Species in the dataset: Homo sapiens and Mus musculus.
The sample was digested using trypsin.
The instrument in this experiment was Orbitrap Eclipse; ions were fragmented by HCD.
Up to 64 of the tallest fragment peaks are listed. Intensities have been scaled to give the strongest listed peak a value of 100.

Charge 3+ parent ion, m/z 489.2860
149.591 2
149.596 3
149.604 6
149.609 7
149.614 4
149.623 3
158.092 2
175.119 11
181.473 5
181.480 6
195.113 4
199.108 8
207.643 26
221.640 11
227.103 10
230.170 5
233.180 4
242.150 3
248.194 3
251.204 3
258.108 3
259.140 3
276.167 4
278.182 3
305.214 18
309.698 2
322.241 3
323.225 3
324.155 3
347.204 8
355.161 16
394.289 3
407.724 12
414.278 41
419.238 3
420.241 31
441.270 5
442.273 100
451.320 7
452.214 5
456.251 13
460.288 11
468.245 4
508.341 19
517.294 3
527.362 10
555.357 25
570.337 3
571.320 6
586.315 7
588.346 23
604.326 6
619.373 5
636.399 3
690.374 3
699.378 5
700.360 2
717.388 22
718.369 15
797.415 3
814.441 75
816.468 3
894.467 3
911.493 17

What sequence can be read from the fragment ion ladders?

The precursor ion at m/z 489.2860 carries charge 3+, so its neutral mass is 1464.836 Da.

From the C-terminus, the y series, with water plus one proton (19.018) as its origin:
y1 175.119: +156.101 = R
y2 276.167: +101.048 = T
y3 347.204: +71.037 = A
y4 460.288: +113.084 = L/I
y5 588.346: +128.058 = Q
y6 717.388: +129.042 = E
y7 814.441: +97.053 = P
y8 911.493: +97.052 = P
Last y ion to whole peptide (MH+): 554.35 = perhaps H + L/I, after taking off the terminal +304.21 (order unknown)

b ladder from the N-terminus, baseline proton = 1.007:
b1 442.273: +441.266 = H with the terminal +304.21
b2 555.357: +113.084 = L/I

For the matched peptide, (+304.21)-HLPPEQLATR, the calculated mass is 1464.837 Da. The masses do not tell L from I, so that choice is not read from the ladders.

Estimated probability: 99%
Peak annotations: y1 175.12, y2 276.17, y3 347.20, y4 460.29, y5 588.35, y6 717.39, y7 814.44, y7^2 407.72, y8 911.49, y8^2 456.25, b1 442.27, b1^2 221.64, b2 555.36, b2^2 278.18, y1-NH3 158.09, y2-NH3 259.14, y5-H2O 570.34, y5-NH3 571.32, y6-H2O 699.38, y6-NH3 700.36, y7-NH3 797.42, y8-NH3 894.47, a1 414.28, a2 527.36, int PP 195.11, int PE-CO 199.11, int PE 227.10, int QL 242.15, int EQ 258.11, int PPE 324.16, int PEQ 355.16, int PPEQ 452.21, int PEQL 468.25, whole tag 305.21